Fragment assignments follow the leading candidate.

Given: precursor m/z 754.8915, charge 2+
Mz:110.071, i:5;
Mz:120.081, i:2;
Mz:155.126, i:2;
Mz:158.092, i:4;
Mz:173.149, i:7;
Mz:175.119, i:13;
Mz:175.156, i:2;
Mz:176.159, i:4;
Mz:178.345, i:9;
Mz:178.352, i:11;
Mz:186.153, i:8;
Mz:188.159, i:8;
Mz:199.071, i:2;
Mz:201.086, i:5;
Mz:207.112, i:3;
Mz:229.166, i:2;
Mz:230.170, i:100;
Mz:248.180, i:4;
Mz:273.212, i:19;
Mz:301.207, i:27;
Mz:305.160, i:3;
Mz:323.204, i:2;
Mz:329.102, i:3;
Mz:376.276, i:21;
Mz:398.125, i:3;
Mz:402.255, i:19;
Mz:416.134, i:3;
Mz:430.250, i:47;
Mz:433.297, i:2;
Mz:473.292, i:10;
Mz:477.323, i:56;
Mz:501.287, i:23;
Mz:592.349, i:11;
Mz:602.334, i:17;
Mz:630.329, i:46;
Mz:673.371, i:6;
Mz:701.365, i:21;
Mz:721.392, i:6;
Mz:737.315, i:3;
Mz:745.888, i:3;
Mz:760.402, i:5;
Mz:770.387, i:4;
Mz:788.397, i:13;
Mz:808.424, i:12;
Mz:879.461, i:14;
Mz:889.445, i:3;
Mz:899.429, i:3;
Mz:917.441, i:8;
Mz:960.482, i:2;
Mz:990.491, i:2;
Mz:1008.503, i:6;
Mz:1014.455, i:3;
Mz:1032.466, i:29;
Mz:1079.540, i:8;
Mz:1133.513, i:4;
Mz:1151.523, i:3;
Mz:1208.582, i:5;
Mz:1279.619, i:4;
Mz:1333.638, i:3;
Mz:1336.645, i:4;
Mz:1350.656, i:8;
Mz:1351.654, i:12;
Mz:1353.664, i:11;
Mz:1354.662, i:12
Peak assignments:
ion	m/z
y(1) +K[+229.1629]	376.28
y(2) +T	477.32
y(3) +D	592.35
y(4) +E	721.39
y(5) +S	808.42
y(6) +A	879.46
y(7) +E	1008.50
y(8) +A	1079.54
y(9) +E	1208.58
b(1) +[+229.1629]-A	301.21
b(2) +E	430.25
b(3) +A	501.29
b(4) +E	630.33
b(5) +A	701.37
b(6) +S	788.40
b(7) +E	917.44
b(8) +D	1032.47
b(9) +T	1133.51
y(7)-H2O	990.49
b(6)-H2O	770.39
b(7)-H2O	899.43
b(8)-H2O	1014.46
a(1)	273.21
a(2)	402.26
a(3)	473.29
a(4)	602.33
a(5)	673.37
a(6)	760.40
a(7)	889.45
precursor-H2O^2+	745.89
EA internal	201.09
intact tag	230.17
Assignment: [+229.1629]-AEAEASEDTK[+229.1629] (99%)
Molecular formula: C57[13C]8H107N13[15N]2O25; Calculated mass: 1507.7772 Da; Backbone bonds with an ion: 9 of 9; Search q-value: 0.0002; Residues the ladder does not order: none

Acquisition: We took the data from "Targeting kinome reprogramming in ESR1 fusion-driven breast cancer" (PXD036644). Species in the dataset: Homo sapiens and Mus musculus. Sample details: material: patient-derived xenograft tumor; clinical group: ER-positive breast cancer; fraction: 04. Proteins were cut into peptides with trypsin. Tandem mass spectra were obtained on LTQ Orbitrap by means of HCD fragmentation.